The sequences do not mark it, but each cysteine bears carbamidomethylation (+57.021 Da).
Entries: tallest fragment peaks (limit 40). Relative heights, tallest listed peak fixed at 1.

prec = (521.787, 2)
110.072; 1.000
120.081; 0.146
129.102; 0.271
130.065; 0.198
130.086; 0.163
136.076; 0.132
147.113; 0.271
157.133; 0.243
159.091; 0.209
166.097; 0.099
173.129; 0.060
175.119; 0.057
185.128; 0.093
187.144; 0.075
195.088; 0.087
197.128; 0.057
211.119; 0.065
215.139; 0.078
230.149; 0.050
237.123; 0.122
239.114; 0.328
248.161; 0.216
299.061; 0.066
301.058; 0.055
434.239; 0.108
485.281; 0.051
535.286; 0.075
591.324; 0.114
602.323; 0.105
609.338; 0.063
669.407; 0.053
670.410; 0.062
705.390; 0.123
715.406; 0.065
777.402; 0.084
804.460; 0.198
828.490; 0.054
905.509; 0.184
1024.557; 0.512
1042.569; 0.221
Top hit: HTVGLTWTK, near certain, 99%
Calculated mass: 1041.5607 Da | Cleavages seen: 7 of 8 | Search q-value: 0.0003 | Source protein: Titin isoform X1 (ttn.1, A0AC58GHJ4) | Location: 15302-15310 | Protein's organism: Danio rerio | Neutral mass: 1041.559 Da | Order not fixed by the main ion series: G4-L5
Marked peaks:
110.072	immonium H
129.102	y1-H2O
130.086	y1-NH3
147.113	y1
159.091	immonium W
187.144	int(LT-CO)
197.128	int(LT-H2O)
211.119	a2
215.139	int(LT)
230.149	y2-H2O
239.114	b2
248.161	y2
434.239	y3
535.286	y4
591.324	b6-H2O
609.338	b6
705.390	y6
777.402	b7-H2O
804.460	y7
905.509	y8
1042.569	prec

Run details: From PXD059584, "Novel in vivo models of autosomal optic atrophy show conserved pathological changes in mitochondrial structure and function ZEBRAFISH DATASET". The sample material stems from Danio rerio. The sample: material: larval heads. Protease for the digest: trypsin. Mass spectrometer: Q Exactive. Peaks come from MaxQuant's processed lists, in which most multiply charged fragments are given as 1+.